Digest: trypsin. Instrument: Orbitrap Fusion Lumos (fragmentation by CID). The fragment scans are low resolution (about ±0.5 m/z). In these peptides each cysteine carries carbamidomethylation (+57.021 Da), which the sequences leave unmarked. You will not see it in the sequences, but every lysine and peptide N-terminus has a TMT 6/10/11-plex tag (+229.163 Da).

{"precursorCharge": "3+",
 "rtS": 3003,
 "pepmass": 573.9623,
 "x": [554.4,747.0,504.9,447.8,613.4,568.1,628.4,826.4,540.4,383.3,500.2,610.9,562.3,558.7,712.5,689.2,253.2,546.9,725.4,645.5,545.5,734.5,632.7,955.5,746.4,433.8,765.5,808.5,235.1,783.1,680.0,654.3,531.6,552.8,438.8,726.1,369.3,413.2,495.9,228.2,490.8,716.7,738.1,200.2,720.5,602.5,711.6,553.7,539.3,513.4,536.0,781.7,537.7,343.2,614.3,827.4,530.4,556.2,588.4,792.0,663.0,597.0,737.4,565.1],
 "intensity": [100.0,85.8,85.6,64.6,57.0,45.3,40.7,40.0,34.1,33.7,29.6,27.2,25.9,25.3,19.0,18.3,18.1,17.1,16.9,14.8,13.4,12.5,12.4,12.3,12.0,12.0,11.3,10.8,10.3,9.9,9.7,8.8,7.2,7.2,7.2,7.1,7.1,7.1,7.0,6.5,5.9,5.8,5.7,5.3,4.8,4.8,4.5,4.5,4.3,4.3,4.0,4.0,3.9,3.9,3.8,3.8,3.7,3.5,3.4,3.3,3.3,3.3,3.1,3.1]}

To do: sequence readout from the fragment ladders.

Precursor: m/z 573.9623; charge: 3+; neutral mass: 1718.865 Da.

y ions in order from the C-terminus, measured from water plus a proton (19.018):
y2 253.2: +234.2 = a gap that may be A + Y, or F + S, or H + P, or M(+15.99) + S (this step gives no order)
y3 413.2: +160.0 = C(+57.02)
y4 500.2: +87.0 = S
y5 613.4: +113.2 = L/I
y6 712.5: +99.1 = V
y7 826.4: +113.9 = N
y8 955.5: +129.1 = E
Difference between MH+ and the last y ion: 764.4 = residues not identified by this step

b ions, from the N-terminus, starting at a proton (1.007):
b? 513.4: +512.4 = a gap that may be P + W, after taking off the terminal +229.16 (this step gives no order)
b? 628.4: +115.0 = D
b? 765.5: +137.1 = H

Combined: {512.4}DHENVLSC{234.2}. These steps give only the mass of each gap. Leu and Ile weigh the same, so both are written L.

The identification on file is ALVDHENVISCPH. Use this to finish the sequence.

[+229.1629]-ALV weighs 512.353, for the gap of 512.4.
PH weighs 234.112, for the gap of 234.2.
The peptide's calculated mass is 1718.861 Da.

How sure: secure, 98%
Ions assigned: 235.1: y2-H2O, 253.2: y2, 383.3: b5++, 413.2: y3, 447.8: b6++, 500.2: y4, 504.9: b7++, 513.4: b3, 545.5: b8-H2O++, 546.9: y9++, 554.4: b8++, 568.1: parent-H2O+++, 610.9: b9++, 613.4: y5, 614.3: y5 iso1, 628.4: b4, 654.3: b10++ or y11++, 712.5: y6, 725.4: b11-H2O++, 734.5: b11++, 765.5: b5, 783.1: b12++, 826.4: y7, 827.4: y7 iso1, 955.5: y8